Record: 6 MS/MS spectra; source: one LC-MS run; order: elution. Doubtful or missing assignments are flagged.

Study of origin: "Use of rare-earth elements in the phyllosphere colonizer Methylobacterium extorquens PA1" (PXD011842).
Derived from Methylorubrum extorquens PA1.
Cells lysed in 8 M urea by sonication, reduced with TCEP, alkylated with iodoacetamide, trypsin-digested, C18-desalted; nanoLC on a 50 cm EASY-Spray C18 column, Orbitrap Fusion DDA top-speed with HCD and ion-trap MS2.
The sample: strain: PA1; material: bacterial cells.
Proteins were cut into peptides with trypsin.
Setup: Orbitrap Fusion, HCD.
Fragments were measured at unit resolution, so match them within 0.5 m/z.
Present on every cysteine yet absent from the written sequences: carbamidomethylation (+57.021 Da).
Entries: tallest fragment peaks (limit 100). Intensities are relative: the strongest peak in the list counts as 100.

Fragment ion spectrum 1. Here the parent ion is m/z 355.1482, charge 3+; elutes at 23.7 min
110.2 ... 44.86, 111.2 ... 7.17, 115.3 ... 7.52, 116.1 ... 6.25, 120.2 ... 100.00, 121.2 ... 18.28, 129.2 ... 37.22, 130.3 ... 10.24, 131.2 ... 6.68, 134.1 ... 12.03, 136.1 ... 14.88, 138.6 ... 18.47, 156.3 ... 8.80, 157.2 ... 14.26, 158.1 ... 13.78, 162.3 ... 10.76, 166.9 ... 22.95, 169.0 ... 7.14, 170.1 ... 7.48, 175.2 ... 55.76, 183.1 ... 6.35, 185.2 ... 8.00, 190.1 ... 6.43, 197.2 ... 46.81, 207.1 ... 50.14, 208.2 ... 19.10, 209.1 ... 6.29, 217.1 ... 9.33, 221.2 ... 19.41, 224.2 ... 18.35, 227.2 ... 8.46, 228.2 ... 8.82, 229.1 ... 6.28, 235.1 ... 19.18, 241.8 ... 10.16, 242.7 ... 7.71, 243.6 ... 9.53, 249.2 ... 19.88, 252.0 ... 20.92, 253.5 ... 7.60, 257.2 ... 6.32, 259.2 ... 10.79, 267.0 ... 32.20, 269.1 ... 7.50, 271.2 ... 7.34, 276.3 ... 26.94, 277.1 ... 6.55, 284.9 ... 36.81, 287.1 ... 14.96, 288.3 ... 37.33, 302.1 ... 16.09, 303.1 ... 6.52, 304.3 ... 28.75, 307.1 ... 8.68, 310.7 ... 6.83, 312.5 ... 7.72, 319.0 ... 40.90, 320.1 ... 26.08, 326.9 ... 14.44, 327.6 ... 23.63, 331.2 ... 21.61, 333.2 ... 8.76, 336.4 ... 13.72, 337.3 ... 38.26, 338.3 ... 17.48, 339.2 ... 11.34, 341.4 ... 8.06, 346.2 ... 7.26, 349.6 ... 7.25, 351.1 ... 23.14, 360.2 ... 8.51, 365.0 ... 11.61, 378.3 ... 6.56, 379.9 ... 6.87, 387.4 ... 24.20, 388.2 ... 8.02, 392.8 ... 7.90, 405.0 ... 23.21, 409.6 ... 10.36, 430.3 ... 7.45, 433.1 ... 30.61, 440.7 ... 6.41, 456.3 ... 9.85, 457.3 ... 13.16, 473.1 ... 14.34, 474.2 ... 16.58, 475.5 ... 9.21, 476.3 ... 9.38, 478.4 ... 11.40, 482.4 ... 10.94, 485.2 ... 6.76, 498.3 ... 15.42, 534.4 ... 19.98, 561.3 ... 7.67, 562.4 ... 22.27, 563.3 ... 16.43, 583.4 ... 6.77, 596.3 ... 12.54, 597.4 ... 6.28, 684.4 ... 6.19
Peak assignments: no ion series assigned
Assignment: unassigned

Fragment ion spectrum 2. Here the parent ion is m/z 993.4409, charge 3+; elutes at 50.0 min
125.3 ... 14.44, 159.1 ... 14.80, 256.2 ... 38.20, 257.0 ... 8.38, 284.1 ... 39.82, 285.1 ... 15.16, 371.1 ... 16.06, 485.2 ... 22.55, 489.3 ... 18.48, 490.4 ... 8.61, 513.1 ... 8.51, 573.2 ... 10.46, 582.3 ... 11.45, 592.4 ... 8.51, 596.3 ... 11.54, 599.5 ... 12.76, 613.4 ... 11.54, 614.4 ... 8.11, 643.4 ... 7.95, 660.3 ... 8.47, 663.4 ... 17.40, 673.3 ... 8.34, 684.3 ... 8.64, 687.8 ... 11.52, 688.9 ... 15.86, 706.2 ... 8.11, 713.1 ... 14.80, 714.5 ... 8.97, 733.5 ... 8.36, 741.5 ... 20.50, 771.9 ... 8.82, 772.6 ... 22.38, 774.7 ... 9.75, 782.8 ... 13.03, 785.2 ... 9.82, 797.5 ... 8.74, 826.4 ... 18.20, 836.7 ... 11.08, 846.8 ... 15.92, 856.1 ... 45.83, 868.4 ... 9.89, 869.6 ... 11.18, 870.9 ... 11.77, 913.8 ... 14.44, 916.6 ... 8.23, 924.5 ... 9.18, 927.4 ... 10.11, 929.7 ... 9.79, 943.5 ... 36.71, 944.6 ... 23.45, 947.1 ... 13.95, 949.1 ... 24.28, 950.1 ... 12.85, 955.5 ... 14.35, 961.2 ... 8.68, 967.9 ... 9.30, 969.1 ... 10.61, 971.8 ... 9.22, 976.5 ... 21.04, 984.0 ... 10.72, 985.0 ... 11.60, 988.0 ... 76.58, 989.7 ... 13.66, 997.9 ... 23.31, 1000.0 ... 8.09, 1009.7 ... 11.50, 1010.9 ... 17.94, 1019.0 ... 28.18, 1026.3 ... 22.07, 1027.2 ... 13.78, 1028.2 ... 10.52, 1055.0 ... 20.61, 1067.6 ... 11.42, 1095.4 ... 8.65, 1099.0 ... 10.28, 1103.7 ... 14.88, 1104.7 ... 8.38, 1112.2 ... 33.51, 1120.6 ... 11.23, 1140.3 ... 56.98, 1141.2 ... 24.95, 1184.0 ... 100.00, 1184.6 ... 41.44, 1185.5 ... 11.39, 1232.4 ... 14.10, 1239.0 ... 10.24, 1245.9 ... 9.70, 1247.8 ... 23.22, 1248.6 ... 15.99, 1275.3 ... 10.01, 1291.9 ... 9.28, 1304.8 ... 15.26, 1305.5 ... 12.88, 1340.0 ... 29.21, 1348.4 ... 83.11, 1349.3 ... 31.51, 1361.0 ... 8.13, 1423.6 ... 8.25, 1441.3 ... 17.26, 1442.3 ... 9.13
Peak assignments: no ion series assigned
Assignment: not identified

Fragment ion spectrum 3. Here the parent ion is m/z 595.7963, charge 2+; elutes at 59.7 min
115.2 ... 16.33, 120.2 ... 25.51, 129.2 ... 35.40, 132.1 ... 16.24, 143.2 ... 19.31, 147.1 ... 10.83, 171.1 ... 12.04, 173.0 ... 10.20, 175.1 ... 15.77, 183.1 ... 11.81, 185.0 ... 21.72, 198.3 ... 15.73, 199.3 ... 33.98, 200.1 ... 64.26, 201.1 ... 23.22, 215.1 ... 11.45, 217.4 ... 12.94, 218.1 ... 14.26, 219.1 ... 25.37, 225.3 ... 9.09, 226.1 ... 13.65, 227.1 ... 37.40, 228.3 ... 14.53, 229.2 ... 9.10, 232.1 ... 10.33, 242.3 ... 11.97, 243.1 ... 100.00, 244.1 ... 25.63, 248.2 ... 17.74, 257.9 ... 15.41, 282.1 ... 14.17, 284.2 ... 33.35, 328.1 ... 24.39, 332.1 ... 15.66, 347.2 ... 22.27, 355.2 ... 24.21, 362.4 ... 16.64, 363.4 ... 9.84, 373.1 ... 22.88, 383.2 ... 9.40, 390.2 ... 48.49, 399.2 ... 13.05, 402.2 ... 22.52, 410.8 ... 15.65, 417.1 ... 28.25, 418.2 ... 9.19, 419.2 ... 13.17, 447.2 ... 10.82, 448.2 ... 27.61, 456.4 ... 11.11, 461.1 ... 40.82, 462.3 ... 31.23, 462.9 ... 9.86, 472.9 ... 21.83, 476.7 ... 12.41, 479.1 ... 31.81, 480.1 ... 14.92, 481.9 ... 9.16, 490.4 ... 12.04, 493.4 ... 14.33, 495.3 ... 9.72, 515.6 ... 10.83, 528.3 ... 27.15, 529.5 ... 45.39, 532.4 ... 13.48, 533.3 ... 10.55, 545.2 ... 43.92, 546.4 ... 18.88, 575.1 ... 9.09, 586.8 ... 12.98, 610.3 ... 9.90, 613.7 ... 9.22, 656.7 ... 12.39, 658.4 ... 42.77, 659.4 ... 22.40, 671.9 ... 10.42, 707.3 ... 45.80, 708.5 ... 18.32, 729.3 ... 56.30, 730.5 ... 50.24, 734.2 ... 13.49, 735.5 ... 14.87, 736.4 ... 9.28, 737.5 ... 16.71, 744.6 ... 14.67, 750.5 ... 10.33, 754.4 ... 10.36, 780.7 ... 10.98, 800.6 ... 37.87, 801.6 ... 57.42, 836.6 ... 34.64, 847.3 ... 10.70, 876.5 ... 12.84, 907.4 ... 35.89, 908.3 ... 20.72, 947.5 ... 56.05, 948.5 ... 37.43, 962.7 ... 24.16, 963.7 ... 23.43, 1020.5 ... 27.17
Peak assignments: 175.1 = y1 +R, 479.1 = y4 +GSC, 707.3 = y6 +LD, 907.4 = y8 +AE, 1020.5 = y9 +L, 171.1 = b2 +GL, 284.2 = b3 +L, 355.2 = b4 +A, 143.2 = a2, 586.8 = precursor-H2O++, 708.5 = y6 isotope, 908.3 = y8 isotope
Assignment: GLLAELDGSCR, probability 0.70; else something else, probability 0.30

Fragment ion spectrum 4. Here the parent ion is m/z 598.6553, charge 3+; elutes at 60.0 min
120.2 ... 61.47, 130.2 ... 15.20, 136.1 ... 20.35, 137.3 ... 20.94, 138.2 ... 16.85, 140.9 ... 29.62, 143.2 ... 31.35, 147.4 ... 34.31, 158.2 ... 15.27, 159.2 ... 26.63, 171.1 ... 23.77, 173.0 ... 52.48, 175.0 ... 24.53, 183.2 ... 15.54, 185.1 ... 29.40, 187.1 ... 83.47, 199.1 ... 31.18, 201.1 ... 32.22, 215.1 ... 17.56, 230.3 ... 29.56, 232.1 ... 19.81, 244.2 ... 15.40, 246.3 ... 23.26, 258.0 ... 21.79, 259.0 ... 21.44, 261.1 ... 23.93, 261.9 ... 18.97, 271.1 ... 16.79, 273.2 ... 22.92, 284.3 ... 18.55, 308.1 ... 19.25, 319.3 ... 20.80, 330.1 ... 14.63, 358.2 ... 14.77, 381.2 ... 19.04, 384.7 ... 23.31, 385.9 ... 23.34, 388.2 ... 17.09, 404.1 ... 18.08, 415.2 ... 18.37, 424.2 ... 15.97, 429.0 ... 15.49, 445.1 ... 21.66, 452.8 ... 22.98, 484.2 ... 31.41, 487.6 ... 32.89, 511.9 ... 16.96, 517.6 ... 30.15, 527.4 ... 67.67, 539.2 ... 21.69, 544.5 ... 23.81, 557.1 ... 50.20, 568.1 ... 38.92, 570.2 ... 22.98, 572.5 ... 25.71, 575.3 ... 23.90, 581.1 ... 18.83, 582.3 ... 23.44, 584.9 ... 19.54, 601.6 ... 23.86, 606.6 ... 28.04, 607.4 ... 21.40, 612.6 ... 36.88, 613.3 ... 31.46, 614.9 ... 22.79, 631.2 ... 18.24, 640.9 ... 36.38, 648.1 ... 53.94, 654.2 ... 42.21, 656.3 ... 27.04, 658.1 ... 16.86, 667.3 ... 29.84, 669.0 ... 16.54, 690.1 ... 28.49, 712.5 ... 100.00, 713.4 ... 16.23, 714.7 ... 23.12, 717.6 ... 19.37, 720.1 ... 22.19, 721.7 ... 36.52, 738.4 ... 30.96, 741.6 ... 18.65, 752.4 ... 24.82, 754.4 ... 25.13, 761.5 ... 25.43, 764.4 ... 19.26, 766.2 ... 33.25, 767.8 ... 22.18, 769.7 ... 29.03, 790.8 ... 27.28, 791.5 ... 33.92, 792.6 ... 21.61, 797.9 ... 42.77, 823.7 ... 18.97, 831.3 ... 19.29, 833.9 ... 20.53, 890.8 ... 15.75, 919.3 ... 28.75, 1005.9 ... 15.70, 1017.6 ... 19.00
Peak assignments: no ion series assigned
Assignment: no peptide assigned

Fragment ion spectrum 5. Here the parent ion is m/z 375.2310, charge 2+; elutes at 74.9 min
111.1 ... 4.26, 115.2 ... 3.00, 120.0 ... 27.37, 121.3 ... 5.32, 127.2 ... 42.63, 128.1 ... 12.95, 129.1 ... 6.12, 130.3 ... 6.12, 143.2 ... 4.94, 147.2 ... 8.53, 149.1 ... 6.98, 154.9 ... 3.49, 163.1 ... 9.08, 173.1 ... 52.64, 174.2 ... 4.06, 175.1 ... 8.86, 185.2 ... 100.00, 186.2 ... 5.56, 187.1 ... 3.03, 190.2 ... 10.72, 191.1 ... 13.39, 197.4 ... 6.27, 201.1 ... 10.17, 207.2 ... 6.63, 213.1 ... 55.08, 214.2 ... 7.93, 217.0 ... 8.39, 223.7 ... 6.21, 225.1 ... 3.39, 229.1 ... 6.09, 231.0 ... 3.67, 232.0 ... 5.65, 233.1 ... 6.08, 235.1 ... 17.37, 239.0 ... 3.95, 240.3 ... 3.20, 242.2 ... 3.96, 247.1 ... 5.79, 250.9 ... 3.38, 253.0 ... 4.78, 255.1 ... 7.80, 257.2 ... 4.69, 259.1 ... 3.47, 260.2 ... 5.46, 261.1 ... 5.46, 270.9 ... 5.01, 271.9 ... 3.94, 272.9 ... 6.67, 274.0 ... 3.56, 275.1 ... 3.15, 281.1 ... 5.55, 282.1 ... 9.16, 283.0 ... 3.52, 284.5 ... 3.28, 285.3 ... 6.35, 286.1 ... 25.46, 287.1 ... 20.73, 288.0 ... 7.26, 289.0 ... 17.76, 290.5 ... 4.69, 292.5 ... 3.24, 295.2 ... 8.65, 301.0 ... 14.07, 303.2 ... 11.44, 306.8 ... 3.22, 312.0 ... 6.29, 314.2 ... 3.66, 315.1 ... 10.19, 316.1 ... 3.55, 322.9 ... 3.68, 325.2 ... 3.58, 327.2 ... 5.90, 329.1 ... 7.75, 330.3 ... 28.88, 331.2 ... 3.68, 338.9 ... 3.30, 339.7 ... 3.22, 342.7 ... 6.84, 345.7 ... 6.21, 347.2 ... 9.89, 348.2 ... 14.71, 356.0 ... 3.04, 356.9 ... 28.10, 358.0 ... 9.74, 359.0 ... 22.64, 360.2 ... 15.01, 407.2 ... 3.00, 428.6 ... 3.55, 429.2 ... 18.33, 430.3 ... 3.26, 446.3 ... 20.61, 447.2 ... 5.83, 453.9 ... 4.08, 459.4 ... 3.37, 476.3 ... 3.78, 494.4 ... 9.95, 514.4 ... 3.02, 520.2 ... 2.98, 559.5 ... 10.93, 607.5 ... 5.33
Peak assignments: no ion series assigned
Assignment: unidentified

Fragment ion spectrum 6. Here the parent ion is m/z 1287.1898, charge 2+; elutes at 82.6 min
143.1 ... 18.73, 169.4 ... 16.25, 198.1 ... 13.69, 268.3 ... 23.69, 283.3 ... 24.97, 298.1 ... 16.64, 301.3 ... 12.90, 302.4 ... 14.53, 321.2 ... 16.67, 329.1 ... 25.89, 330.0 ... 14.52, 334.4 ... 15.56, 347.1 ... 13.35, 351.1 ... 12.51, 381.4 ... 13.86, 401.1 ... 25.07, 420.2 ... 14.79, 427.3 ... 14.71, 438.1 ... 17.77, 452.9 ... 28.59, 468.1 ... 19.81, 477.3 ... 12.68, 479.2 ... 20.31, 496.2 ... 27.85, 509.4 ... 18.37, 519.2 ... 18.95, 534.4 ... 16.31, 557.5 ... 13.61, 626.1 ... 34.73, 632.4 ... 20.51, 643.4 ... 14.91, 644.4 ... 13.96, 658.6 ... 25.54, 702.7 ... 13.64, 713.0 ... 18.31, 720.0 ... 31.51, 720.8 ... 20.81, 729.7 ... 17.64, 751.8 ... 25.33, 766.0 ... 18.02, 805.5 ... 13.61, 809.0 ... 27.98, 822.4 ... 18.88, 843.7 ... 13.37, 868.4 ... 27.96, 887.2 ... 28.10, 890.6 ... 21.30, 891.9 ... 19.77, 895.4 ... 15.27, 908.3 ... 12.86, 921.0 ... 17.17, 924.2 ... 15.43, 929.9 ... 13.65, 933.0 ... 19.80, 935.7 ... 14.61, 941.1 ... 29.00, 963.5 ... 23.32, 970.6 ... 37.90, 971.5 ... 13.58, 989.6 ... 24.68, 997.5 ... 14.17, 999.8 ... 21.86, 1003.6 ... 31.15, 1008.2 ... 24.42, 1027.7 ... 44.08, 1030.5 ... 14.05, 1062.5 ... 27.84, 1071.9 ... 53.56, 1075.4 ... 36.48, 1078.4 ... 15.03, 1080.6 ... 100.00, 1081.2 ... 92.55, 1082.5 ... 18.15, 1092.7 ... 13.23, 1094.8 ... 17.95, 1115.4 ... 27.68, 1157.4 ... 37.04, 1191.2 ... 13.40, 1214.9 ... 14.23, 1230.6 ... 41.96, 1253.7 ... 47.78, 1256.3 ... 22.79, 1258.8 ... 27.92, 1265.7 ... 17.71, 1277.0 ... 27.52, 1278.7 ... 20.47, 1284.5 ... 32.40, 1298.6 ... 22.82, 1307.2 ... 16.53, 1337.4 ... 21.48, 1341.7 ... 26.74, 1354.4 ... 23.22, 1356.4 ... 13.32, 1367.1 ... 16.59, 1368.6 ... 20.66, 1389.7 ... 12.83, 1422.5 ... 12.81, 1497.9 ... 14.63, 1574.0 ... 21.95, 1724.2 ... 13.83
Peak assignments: no ion series assigned
Assignment: none found